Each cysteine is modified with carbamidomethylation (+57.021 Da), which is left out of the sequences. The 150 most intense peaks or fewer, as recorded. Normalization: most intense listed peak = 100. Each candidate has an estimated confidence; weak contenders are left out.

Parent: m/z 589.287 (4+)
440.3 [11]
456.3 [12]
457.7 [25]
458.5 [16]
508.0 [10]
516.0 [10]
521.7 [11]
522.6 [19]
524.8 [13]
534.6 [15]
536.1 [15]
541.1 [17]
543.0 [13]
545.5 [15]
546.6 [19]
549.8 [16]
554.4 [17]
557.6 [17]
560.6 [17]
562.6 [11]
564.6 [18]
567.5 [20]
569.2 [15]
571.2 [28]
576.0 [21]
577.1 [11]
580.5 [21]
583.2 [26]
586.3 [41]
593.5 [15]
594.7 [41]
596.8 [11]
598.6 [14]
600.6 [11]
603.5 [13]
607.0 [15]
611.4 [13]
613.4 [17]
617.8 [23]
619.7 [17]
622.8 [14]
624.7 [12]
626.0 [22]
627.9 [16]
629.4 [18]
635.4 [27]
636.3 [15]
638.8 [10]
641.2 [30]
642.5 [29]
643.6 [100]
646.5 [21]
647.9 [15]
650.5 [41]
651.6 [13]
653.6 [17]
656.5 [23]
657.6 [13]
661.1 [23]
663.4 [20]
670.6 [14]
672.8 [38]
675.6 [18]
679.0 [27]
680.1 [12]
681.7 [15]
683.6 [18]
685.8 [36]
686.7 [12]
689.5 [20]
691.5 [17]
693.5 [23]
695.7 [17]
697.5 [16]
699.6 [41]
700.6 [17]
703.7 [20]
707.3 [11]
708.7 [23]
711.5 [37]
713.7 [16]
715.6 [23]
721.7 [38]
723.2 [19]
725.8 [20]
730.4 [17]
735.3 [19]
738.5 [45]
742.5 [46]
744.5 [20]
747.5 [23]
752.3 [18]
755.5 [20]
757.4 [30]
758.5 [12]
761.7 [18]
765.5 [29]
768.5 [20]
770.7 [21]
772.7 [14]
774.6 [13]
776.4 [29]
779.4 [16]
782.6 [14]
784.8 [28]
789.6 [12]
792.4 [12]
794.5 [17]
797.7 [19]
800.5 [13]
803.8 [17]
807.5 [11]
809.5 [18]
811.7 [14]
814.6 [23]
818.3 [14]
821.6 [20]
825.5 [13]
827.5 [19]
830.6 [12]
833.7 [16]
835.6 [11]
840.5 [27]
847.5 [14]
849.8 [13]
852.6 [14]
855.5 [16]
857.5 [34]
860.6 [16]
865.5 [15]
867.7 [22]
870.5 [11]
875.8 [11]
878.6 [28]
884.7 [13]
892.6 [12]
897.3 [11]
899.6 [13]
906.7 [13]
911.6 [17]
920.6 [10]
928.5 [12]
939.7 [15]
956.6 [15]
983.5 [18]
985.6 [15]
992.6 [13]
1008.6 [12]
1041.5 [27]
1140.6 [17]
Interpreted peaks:
* 586.3 = y5
* 643.6 = y6 +G
* 742.5 = y7 +V
* 857.5 = y8 +D
* 956.6 = y9 +V
* 765.5 = b7
* 878.6 = b8 +L
* 1041.5 = b9 +Y
Assignment: KHPDADTLYVEEVDVGEANPR, 99%
Mods: none | Elemental formula: C101H156N28O37 | Explained intensity: 11% | Cleavages seen: 8 of 20 | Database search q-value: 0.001 | Organism: Pogona vitticeps | Measured neutral mass: 2353.119 Da | Stretches of unproven order: K1-T7, V10-E12, E17-R21

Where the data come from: Source species: Pogona vitticeps. The peptides come from proteins digested with trypsin. The instrument in this experiment was Orbitrap Fusion Lumos. Fragments were measured at unit resolution, so match them within 0.5 m/z.